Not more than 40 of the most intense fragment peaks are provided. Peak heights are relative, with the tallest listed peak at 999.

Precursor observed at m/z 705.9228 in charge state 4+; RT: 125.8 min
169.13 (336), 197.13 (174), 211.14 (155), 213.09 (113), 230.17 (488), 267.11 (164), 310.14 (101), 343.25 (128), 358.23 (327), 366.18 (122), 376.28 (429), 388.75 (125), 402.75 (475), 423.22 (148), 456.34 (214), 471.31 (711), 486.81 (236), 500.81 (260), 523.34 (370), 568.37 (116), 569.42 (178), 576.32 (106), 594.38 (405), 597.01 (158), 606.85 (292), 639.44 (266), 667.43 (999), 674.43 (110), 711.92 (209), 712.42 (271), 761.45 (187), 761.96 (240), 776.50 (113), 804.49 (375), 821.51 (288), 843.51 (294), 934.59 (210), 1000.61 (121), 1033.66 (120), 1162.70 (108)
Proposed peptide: (tmt)-QIPVHPVPDPLVHEVLNLAFK(tmt)
Estimated probability: 0.99
Calculated mass: 2819.6468 Da
Error: +5.4 ppm
Intensity explained: 86%
Backbone bonds with an ion: 16 of 20
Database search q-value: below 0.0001
From protein: FRY like transcription coactivator (Fryl, F8VQ05)
Position in protein: 137-157
Order not shown by the fragments: P6-V7, P8-D9, P10-L11, N17-L18
Ion assignments:
169.13 336 PV-CO internal
197.13 174 PV internal
211.14 155 IP internal
213.09 113 PD internal
230.17 488 whole tag
267.11 164 HE internal
310.14 101 PDP internal
343.25 128 unknown
358.23 327 b1
366.18 122 VHE internal
376.28 429 y1
388.75 125 unknown
402.75 475 b5^2+
423.22 148 PDPL internal
456.34 214 unknown
471.31 711 b2
486.81 236 unknown
500.81 260 b7^2+
523.34 370 y2
568.37 116 b3
569.42 178 unknown
576.32 106 PLVHE internal
594.38 405 y3
597.01 158 unknown
606.85 292 b9^2+
639.44 266 a4
667.43 999 b4
674.43 110 unknown
711.92 209 b11^2+
712.42 271 b11^2+ isotope
761.45 187 b12^2+
761.96 240 b12^2+ isotope
776.50 113 a5
804.49 375 b5
821.51 288 y5
843.51 294 unknown
934.59 210 y6
1000.61 121 b7
1033.66 120 y7
1162.70 108 y8

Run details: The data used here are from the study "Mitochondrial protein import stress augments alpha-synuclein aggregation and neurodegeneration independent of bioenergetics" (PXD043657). Sample: Mus musculus. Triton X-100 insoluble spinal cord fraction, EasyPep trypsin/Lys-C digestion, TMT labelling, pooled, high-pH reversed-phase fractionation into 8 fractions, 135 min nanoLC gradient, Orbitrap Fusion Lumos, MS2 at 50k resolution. Sample conditions: material: spinal cord, Triton X-100 insoluble fraction; extract: 0.5% Triton X-100 insoluble fraction. The protease used was trypsin. Measurements were performed with Orbitrap Fusion Lumos as the instrument.